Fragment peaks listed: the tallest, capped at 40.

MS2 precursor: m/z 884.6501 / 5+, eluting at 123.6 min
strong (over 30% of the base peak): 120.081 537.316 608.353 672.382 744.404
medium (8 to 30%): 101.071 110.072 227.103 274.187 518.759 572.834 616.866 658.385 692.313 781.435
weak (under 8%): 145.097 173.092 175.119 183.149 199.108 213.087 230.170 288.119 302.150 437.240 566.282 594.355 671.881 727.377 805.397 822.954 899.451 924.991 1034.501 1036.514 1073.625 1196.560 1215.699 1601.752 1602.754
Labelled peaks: 175.119 = y1, 274.187 = y2, 744.404 = y6, 1196.560 = y10, 1602.754 = y28++, 1073.625 = b5, 537.316 = b5++, 572.834 = b6++, 1215.699 = b7, 608.353 = b7++, 672.382 = b8++, 781.435 = b10++, 924.991 = b13++, 727.377 = y6-NH3, 822.954 = b11-H2O++, 145.097 = int. AT-CO, 173.092 = int. AT, 199.108 = int. PE-CO, 213.087 = int. DP, 227.103 = int. PE, 288.119 = int. TAD, 437.240 = int. EPPL, 566.282 = int. PPLEE, 101.071 = Imm-Q, 110.072 = Imm-H, 120.081 = Imm-F, 230.170 = cleaved tag
Top candidate: (tmt)-K(tmt)EIEDAAQFATADPEPPLEELGYHIYSSDPPFEVR, 0.90
Precursor mass error: +3.2 ppm | Bonds covered: 10 of 34 | From protein: Pyruvate dehydrogenase E1 component subunit alpha, somatic form, mitochondrial (Pdha1, P35486) | Protein positions: 344-378 | Species: Mus musculus | Observed mass: 4418.214 Da | Order not fixed by the main ion series: K1-D5, F9-A10, T11-D13, P14-I25, Y26-D29, P30-E33

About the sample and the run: The specimen is from Mus musculus. Conditions of this sample: material: heart; mixed conditions: sexes and strains or genotypes in one TMT set; fraction: 3. Protein cleavage by trypsin. The spectra come from Q Exactive HF, and fragmentation was by HCD.